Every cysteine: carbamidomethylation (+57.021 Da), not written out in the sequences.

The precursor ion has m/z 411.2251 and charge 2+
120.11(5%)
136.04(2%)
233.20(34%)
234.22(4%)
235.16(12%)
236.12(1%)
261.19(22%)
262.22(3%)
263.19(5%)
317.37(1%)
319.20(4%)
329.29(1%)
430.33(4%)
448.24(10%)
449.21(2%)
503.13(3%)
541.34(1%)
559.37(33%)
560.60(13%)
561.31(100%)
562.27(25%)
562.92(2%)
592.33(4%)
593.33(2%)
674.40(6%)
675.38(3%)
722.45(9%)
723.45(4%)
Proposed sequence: FLLEGDK
ID confidence: very strong
Modified residues: none
Monoisotopic mass: 820.4331 Da
Explained intensity: 68%
Bond coverage: 6 of 6
Source protein: Translation initiation factor IF-3 (infC, A0A1Z3N990)
Protein positions: 105-111
Organism: Bdellovibrio bacteriovorus
Order taken from the database: none
Annotation: a2 at 233.20, b2 at 261.19, y2 at 262.22, y3 at 319.20, y4-H2O at 430.33, y4 at 448.24, y4 M+1 at 449.21, y5 at 561.31, y5 M+1 at 562.27, y6 at 674.40, b6 at 675.38

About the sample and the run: The sample: organism: Bdellovibrio bacteriovorus; material: cells; extract: sucrose gradient top fraction (soluble cytosolic proteins); method: LTQ Orbitrap Velos, CID, 120 min stepped gradient. Protease: trypsin. Method used for fragmentation: CID. Fragment m/z values are accurate only to about 0.5.